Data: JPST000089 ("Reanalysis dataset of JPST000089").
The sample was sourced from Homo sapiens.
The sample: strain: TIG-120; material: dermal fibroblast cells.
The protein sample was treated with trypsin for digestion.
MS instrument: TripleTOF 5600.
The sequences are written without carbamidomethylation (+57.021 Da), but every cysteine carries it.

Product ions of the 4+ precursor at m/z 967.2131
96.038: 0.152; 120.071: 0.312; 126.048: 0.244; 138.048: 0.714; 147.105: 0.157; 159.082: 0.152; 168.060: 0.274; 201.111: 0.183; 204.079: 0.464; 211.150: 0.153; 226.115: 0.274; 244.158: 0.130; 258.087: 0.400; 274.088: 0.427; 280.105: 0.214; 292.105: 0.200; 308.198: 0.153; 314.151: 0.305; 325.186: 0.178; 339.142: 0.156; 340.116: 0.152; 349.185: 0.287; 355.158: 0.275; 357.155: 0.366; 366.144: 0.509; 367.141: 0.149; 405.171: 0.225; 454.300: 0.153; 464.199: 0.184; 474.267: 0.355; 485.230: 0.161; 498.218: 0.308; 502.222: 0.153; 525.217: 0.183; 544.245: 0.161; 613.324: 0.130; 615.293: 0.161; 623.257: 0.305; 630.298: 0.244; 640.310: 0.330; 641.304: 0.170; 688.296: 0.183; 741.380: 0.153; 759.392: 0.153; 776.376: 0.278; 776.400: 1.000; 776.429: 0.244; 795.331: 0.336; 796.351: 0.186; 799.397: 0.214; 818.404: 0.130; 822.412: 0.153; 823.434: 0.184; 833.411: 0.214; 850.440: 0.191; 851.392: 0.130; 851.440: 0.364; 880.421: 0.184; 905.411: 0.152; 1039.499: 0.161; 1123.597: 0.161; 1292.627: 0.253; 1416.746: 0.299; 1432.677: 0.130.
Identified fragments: 201.111 is y3(2+), 851.392 is y14(2+), 226.115 is b2, 355.158 is b3, 502.222 is b4, 796.351 is b6
Top candidate: QPEFFFYYSLLGNDVTNEPFNDLINPNFEPER
Conf.: low, 45%
Alternatives: YCDLKELHNCTGNSSQHFFRQGSLASSKPASNPK (very low, 5%)
The evidence is split between these peptides.
Precursor neutral mass: 3864.823 Da